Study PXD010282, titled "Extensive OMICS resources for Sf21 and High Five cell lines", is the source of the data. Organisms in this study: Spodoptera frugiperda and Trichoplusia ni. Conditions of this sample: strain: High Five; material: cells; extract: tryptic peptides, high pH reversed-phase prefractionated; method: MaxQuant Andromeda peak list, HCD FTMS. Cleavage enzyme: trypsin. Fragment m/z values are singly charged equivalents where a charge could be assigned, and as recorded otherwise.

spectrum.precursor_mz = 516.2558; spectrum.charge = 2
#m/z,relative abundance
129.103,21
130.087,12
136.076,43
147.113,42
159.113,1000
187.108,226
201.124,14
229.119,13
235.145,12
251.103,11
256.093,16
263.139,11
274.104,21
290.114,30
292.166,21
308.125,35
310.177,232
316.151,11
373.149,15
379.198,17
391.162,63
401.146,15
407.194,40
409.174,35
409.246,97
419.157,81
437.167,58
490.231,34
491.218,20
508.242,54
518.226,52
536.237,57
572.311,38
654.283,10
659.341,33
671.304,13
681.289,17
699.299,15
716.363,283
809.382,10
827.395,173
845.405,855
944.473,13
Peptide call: SVEGSYVYK
Reliability: secure
Other possibilities: none in contention
Mods: none
Calculated monoisotopic mass: 1030.4971 Da
Mass error: -0.1 ppm
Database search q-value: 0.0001
Measured neutral mass: 1030.497 Da
Peak assignments: 147.113 [y1 +K], 310.177 [y2 +Y], 409.246 [y3 +V], 572.311 [y4 +Y], 659.341 [y5 +S], 716.363 [y6 +G], 845.405 [y7 +E], 944.473 [y8 +V], 187.108 [b2 +SV], 316.151 [b3 +E], 129.103 [y1-H2O], 130.087 [y1-NH3], 292.166 [y2-H2O], 827.395 [y7-H2O], 159.113 [a2], 201.124 [int VE-CO], 229.119 [int VE], 235.145 [int YV-CO], 251.103 [int SY], 256.093 [int EGS-H2O], 263.139 [int YV], 274.104 [int EGS], 290.114 [int GSY-H2O], 308.125 [int GSY], 407.194 [int GSYV], 437.167 [int EGSY], 136.076 [immonium Y]